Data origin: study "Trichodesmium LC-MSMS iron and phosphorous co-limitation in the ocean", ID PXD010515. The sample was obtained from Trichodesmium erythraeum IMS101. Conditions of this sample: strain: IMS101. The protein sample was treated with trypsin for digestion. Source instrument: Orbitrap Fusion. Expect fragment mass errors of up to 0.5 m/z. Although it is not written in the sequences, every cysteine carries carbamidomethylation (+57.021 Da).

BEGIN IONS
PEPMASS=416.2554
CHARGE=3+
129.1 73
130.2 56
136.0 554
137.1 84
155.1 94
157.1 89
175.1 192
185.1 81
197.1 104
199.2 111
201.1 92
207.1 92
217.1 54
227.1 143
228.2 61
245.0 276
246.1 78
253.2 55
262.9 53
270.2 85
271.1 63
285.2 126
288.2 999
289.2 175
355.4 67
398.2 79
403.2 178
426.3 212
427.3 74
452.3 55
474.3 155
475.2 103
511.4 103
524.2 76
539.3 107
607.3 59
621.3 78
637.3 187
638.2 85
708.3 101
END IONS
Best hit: KILAIAYADIR
Reliability: near certain, 99%
Mods: none | Chemical formula: C58H99N15O15 | Calculated mass: 1245.7445 Da | Error: -0.1 ppm | Intensity explained: 55% | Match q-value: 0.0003 | Order not fixed by the main ion series: K1-A4
Peak labels:
136.0  Y immonium
157.1  y1-18
175.1  y1
270.2  b5(2+) or y2-18
288.2  y2
403.2  y3
426.3  b4
427.3  b4 13C
474.3  y4
539.3  b5
637.3  y5
638.2  y5 13C
708.3  y6